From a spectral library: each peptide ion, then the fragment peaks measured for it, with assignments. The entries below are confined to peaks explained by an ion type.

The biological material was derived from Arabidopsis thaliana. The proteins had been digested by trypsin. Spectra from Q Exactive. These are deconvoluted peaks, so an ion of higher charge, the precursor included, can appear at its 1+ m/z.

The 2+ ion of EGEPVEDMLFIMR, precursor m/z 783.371
169.060 5 [b(2)-H2O]
169.132 6 [internal-PV-CO]
187.070 4 [b(2)]
197.127 5 [internal-PV]
306.157 6 [y(2)]
326.168 5 [internal-EPV]
395.154 7 [b(4)-H2O]
566.308 7 [y(4)]
679.391 12 [y(5)]
810.434 10 [y(6)]
925.458 28 [y(7)]
1054.500 100 [y(8)]
1153.567 17 [y(9)]
1250.619 88 [y(10)]
Match confidence: high, 99%